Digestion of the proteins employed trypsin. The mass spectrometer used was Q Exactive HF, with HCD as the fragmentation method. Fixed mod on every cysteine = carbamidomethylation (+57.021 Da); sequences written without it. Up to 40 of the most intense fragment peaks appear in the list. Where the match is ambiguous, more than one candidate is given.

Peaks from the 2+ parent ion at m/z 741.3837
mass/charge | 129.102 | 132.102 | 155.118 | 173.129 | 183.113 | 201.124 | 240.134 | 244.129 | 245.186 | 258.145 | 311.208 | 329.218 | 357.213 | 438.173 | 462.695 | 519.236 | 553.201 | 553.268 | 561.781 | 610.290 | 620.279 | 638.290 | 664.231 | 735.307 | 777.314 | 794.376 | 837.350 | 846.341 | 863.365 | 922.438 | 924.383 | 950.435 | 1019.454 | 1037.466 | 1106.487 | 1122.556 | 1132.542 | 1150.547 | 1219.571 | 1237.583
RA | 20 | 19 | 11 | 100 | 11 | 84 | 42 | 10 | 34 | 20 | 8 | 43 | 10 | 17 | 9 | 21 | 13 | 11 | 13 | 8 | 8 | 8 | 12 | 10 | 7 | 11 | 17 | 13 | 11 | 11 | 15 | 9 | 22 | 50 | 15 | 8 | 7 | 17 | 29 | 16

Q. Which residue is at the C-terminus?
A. It is leucine or isoleucine (L/I).

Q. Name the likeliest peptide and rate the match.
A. LSGVQDGHQDISLL
Estimated confidence: 99%
Alternatives: none

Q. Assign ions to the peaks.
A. 173.129 [a2], 201.124 [b2], 1037.466 [b10], 329.218 [a4], 240.134 [b3-H2O], 245.186 [y2], 1219.571 [b12-H2O], 1019.454 [b10-H2O], 519.236 [b10^2+], 258.145 [b3], 132.102 [y1], 438.173 [internal-QDGH], 1150.547 [b11], 1237.583 [b12], 922.438 [b9], 794.376 [b8], 183.113 [b2-H2O], 357.213 [b4], 244.129 [internal-SGV], 1122.556 [a11], 610.290 [b12-H2O^2+], 1132.542 [b11-H2O]